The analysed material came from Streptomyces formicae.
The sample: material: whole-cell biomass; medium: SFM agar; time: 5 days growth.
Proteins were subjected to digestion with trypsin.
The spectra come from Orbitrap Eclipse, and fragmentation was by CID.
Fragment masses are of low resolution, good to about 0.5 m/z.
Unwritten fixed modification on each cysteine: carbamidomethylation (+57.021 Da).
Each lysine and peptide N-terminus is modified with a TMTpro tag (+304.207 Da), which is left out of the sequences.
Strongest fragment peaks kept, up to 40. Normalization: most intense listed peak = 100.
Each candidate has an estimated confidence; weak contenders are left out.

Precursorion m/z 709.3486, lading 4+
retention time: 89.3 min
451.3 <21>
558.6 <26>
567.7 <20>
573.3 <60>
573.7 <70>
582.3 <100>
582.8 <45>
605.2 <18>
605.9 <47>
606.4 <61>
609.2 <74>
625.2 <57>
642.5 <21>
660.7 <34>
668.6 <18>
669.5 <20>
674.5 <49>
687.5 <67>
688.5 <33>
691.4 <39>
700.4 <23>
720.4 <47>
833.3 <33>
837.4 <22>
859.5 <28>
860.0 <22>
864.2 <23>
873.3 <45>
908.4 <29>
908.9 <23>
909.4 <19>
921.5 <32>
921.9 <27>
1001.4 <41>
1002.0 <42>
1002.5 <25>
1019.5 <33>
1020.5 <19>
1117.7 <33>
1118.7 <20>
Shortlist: {"VGTDHIDQLFDQAAGELDEETAR": "probable"}
Chemical formula: C114[13C]7H189N31[15N]2O45; Calculated mass: 2833.3691 Da; Precursor mass error: -1.3 ppm; Bonds covered: 7 of 22; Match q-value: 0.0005; Protein match: Oligopeptide ABC transporter, periplasmic oligopeptide-binding protein OppA (KY5_5209, A0A291QFD3); Observed mass: 2833.365 Da; Order taken from the database: V1-L9, F10-Q12, G15-E16, E19-R23
Fragment annotation: {"605.2": "y5", "642.5": "b9^2", "720.4": "y6", "833.3": "y7 or y15^2", "837.4": "b12^2", "864.2": "b13-H2O^2", "873.3": "b13^2", "908.4": "b14^2", "1001.4": "b16^2", "1019.5": "y9", "1020.5": "y9 isotope"}